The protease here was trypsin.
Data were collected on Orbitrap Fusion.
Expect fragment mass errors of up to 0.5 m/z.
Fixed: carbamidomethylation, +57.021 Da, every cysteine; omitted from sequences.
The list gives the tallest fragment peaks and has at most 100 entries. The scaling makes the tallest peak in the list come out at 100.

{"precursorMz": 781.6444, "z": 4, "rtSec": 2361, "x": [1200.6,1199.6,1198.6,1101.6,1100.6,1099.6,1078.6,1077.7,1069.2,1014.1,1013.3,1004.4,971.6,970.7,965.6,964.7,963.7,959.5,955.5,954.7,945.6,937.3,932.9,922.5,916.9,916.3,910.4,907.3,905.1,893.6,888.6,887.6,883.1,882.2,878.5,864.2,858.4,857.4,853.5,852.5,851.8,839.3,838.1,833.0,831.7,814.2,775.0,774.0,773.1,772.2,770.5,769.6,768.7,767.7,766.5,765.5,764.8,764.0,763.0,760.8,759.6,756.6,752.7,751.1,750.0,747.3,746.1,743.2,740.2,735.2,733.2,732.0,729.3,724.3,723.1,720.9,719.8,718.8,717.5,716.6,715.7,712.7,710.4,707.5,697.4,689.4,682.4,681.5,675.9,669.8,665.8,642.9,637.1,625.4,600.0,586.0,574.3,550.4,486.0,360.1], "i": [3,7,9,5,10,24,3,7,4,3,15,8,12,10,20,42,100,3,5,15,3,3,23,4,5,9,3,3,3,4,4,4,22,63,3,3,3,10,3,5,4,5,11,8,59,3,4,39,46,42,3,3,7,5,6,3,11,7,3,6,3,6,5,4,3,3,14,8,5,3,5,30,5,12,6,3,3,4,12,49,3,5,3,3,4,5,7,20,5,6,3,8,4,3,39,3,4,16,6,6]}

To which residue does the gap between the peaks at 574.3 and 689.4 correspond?
That is a gap of 115.1, so it matches aspartate (D) (residue mass 115.0).

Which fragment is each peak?
550.4 (b10++) | 574.3 (b5+) | 600.0 (b11++) | 642.9 (y16+++) | 681.5 (b12++) | 689.4 (b6+) | 716.6 (y12++) | 732.0 (b13++) | 831.7 (y14++) | 838.1 (b15-H2O++) | 857.4 (b8+) | 858.4 (b8+ iso1) | 882.2 (y15++) | 954.7 (y16-H2O++) | 963.7 (y16++) | 970.7 (b9+) | 971.6 (y25+++) | 1013.3 (y17++) | 1099.6 (b10+) | 1100.6 (b10+ iso1) | 1198.6 (b11+) | 1199.6 (b11+ iso1)

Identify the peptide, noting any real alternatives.
1) VIM(+15.99)VDDPALEVYTTEPYVHAFTEIINK [0.99]

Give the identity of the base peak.
m/z 963.7 is y16++: the last 16 residues (YTTEPYVHAFTEIINK), charge 2+.

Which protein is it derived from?
Electron transfer flavoprotein subunit alpha (B2M23_01170, A0A0U3GD27), residues 66 to 92.